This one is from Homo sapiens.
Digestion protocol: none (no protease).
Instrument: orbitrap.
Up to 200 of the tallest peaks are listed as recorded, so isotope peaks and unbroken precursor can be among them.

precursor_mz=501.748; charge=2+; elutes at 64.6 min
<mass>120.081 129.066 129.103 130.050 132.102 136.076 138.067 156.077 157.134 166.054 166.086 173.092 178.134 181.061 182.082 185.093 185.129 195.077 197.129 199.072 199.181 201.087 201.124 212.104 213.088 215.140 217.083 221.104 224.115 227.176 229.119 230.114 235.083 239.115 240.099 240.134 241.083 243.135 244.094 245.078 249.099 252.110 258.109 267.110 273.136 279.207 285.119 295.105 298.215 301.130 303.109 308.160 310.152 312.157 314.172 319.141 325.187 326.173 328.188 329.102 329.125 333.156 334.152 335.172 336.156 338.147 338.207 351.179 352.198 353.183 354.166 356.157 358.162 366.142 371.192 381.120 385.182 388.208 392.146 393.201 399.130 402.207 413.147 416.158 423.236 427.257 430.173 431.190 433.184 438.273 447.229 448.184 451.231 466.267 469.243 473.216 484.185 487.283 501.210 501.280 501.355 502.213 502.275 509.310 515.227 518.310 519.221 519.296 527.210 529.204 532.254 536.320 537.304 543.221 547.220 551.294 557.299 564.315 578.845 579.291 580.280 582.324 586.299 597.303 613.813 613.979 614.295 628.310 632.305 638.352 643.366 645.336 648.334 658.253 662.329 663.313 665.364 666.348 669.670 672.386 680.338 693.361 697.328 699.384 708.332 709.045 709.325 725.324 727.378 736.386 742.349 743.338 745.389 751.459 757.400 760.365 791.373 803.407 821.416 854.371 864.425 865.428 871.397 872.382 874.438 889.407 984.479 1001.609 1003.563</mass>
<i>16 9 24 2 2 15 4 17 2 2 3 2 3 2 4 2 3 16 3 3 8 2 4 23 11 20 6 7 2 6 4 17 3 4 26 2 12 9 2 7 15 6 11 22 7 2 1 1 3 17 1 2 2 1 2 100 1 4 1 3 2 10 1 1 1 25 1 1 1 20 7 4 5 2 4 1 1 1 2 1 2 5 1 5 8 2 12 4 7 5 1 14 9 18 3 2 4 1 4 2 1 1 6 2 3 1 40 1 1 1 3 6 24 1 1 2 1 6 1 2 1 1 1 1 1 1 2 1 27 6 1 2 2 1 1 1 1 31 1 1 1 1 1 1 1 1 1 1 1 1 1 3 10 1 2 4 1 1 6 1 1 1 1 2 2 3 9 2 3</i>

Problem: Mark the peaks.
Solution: {"182.082": "y1 +Y", "319.141": "y2 +H", "448.184": "y3 +E", "519.221": "y4 +A", "632.305": "y5 +L", "745.389": "y6 +L", "874.438": "y7 +E", "258.109": "b2 +QE", "371.192": "b3 +L", "821.416": "b7", "301.130": "y2-H2O", "430.173": "y3-H2O", "501.210": "y4-H2O", "614.295": "y5-H2O", "727.378": "y6-H2O", "240.099": "b2-H2O", "241.083": "b2-NH3", "353.183": "b3-H2O", "354.166": "b3-NH3", "466.267": "b4-H2O", "537.304": "b5-H2O", "666.348": "b6-H2O", "803.407": "b7-H2O", "402.207": "b7-H2O^2", "230.114": "a2", "157.134": "int(LA-CO)", "173.092": "int(AE-CO)", "185.129": "int(LA)", "199.181": "int(LL-CO)", "201.087": "int(AE)", "215.140": "int(EL-CO)", "227.176": "int(LL)", "239.115": "int(EH-CO)", "243.135": "int(EL)", "249.099": "int(EH-H2O)", "267.110": "int(EH)", "298.215": "int(LLA)", "314.172": "int(LAE)", "338.147": "int(AEH)", "427.257": "int(ELLA)", "451.231": "int(LAEH)", "136.076": "imm Y", "502.213": "y4-H2O isotope"}

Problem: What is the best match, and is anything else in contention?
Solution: QELLAEHY
Chance of being right: 99%

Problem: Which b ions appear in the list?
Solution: b2, b3 and b7.